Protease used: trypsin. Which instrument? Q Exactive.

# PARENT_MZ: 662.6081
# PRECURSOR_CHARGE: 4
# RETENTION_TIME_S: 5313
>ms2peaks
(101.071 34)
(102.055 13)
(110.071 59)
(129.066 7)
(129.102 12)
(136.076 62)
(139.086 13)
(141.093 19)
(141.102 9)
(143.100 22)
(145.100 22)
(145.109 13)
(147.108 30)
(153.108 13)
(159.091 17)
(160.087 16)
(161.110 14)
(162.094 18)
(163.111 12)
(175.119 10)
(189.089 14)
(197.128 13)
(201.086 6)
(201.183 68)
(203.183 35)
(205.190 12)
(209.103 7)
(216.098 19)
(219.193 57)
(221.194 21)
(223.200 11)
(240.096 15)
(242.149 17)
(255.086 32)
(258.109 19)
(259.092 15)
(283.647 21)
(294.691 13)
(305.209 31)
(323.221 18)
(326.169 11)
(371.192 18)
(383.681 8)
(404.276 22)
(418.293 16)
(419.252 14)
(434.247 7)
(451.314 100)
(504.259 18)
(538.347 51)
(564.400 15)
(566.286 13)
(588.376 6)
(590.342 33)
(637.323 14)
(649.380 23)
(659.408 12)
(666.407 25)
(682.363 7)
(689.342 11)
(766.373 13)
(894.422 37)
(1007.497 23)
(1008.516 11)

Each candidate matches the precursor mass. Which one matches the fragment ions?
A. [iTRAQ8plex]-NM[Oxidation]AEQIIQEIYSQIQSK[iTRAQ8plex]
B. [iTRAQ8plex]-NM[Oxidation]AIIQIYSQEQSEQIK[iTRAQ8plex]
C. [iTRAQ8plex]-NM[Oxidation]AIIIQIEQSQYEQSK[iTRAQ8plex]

The answer is A, [iTRAQ8plex]-NM[Oxidation]AEQIIQEIYSQIQSK[iTRAQ8plex].

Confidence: 99%
Fragment ions: 451.314 [y1], 136.076 [immonium Y], 538.347 [y2], 894.422 [b5], 101.071 [immonium Q], 305.209 [tag ion], 666.407 [y3], 649.380 [y3-NH3], 1007.497 [b6], 371.192 [EQI internal], 637.323 [b3], 419.252 [b1], 566.286 [b2], 102.055 [immonium E]